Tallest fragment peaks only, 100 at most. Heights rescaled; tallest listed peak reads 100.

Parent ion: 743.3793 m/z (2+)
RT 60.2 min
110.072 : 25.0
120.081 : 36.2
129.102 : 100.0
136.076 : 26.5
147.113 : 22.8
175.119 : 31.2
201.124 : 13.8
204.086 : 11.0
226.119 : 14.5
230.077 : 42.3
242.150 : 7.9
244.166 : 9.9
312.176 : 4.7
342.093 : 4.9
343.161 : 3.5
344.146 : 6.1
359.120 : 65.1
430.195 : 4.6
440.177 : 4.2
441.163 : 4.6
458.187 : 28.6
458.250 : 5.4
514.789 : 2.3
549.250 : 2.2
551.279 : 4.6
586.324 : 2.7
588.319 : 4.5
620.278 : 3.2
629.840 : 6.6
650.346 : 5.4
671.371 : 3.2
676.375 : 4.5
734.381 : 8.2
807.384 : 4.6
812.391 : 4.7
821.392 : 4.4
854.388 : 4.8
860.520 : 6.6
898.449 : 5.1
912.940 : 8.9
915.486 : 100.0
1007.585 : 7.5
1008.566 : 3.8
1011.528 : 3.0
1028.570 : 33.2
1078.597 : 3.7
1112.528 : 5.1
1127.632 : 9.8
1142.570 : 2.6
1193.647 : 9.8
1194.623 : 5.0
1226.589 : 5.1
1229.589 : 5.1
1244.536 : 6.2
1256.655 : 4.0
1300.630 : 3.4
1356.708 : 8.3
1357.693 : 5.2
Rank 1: NDEVLPVMYIHR
Reliability: 0.99
Formula: C66H104N18O19S
Calculated monoisotopic mass: 1484.7446 Da
Precursor mass error: -0.4 ppm
Intensity explained: 53%
Backbone bonds with an ion: 7 of 11
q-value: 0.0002
From protein: Smad nuclear-interacting protein 1 (Snip1, Q8BIZ6)
Residues: 253-264
Measured neutral mass: 1484.744 Da
Assignments: y7 at 915.486 | b3 at 359.120 | b2 at 230.077 | y8 at 1028.570 | y1 at 175.119 | b4 at 458.187 | Y immonium at 136.076 | H immonium at 110.072 | y9 at 1127.632 | parent-H2O²⁺ at 734.381 | internal-DEV at 344.146 | y7²⁺ at 458.250 | b3-NH3 at 342.093 | y2 at 312.176 | b4-NH3 at 441.163 | a4 at 430.195 | y4 at 588.319 | b4-H2O at 440.177 | y8²⁺ at 514.789

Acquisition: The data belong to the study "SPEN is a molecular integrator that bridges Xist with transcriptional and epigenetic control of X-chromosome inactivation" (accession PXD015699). Species of origin: Mus musculus. Sample conditions: material: nuclear extract; extract: GFP-trap immunoprecipitate. The proteins underwent trypsin digestion. The instrument in this experiment was Q Exactive HF-X; ions were fragmented by HCD.